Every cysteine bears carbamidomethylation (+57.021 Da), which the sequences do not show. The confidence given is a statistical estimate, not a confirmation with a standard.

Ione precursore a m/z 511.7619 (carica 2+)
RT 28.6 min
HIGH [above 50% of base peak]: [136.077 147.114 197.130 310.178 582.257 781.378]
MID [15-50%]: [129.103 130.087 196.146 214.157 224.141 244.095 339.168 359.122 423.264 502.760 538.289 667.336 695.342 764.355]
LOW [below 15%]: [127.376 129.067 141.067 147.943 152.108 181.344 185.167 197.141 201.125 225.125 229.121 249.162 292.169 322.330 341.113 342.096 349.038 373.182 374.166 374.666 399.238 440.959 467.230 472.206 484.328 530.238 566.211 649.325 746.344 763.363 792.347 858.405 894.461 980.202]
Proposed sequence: QLNEDIYK 99%
Modified residues: none
Monoisotopic mass: 1021.5080 Da
Intensity explained: 72%
Bond coverage: 7 of 7
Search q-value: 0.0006
Observed mass: 1021.509 Da
Order not fixed by the main ion series: none
Peak assignments: 582.257 b5-H2O | 310.178 y2 | 147.114 y1 | 781.378 y6 | 136.077 Y immonium | 129.103 y1-H2O | 502.760 prec-H2O^2+ | 130.087 y1-NH3 | 214.157 a2 | 695.342 b6-H2O | 359.122 internal-NED | 667.336 y5 | 538.289 y4 | 339.168 b3-NH3 | 764.355 y6-NH3 | 244.095 internal-NE | 423.264 y3 | 224.141 b2-H2O | 894.461 y7 | 649.325 y5-H2O | 292.169 y2-H2O | 472.206 internal-LNED | 225.125 b2-NH3 | 201.125 internal-DI-CO | 341.113 internal-NED-H2O | 467.230 b4-H2O | 858.405 b7-H2O | 229.121 internal-DI | 763.363 y6-H2O

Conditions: Digestion: trypsin. Fragmentation was carried out by HCD, with Orbitrap Exploris 480 as the instrument.